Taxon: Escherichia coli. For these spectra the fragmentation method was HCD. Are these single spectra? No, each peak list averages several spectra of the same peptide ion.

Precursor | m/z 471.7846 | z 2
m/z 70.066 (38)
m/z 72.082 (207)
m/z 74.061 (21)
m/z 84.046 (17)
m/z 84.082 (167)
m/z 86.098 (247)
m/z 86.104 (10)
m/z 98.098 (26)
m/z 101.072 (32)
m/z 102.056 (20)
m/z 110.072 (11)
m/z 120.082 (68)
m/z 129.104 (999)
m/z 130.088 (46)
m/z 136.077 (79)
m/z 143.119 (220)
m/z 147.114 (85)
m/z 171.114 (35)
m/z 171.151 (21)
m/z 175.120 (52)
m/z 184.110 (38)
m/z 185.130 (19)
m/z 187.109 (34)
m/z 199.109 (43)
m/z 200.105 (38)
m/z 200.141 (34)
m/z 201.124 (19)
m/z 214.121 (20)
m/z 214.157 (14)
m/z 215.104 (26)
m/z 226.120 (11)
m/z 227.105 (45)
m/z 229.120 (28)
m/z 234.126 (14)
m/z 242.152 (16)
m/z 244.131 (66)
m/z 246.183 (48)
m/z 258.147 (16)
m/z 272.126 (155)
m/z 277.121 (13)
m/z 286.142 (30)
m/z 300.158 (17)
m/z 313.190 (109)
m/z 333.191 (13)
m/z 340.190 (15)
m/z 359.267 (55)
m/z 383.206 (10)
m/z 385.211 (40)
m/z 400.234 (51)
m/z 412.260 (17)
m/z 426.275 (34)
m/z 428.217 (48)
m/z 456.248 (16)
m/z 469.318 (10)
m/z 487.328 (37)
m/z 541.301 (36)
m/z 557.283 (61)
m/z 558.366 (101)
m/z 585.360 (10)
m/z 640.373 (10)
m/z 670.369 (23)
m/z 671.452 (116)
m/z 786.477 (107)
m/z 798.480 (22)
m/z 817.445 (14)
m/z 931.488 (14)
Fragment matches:
mz,ion
147.114,y1 +K
246.183,y2 +V
359.267,y3 +L
487.328,y4 +Q
558.366,y5 +A
671.452,y6 +L
786.477,y7 +D
272.126,b2 +[+57.0215]-VD
385.211,b3 +L
456.248,b4 +A
130.088,y1-NH3
469.318,y4-H2O
129.104,a1
244.131,a2
185.130,LA internal
200.105,AQ internal
201.124,DL-CO internal
214.157,QL-CO internal
229.120,DL internal
242.152,QL internal
300.158,DLA internal
313.190,LAQ internal
412.260,AQLV internal
426.275,LAQL internal
428.217,DLAQ internal
72.082,imm V
84.046,imm Q-NH3
84.082,imm K-NH3
86.098,imm L/I
101.072,imm Q
Top hit: [+57.0215]-VDLAQLVK, probability 0.99
Calculated monoisotopic mass: 941.5546 Da
Cleavages seen: 7 of 7
Species: Escherichia coli